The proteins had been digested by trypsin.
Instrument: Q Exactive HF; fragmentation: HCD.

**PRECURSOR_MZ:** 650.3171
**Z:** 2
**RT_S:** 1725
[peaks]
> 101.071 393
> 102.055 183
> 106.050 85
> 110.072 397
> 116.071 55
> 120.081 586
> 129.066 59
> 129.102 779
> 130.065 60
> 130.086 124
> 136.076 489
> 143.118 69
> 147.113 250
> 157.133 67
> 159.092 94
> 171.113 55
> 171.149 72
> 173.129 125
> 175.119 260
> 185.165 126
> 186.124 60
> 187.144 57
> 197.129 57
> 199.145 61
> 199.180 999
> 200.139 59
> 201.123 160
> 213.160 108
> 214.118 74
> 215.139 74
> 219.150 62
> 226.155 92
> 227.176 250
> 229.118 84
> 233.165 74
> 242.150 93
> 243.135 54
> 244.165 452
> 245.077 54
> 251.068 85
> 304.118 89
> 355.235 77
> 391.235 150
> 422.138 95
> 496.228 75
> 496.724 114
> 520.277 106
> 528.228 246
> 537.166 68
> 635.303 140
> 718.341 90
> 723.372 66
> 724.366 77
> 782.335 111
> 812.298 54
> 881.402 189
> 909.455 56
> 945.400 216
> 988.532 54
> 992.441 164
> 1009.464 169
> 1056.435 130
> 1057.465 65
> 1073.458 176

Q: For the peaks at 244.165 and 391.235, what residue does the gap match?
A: The observed gap, 147.070, agrees with the residue mass of phenylalanine (F), 147.068.

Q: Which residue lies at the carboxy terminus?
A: Lysine, K.

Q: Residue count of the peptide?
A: Residue count: 10.

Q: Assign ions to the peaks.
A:
101.071 → Imm-Q
102.055 → Imm-E
120.081 → Imm-F
129.102 → y1-H2O+
130.086 → y1-NH3+
136.076 → Imm-Y
147.113 → y1+
199.180 → a2+
226.155 → y2-H2O+
227.176 → b2+
242.150 → internal-IQ
244.165 → y2+
245.077 → internal-DE
355.235 → b3+
391.235 → y3+
520.277 → y4+
528.228 → y8-H2O++
635.303 → y5+
718.341 → y6-CH4SO+
782.335 → y6+
881.402 → y7-CH4SO+
945.400 → y7+
1009.464 → y8-CH4SO+
1056.435 → y8-NH3+
1073.458 → y8+

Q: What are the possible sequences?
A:
1) LIQYM(ox)DEFPK (0.99)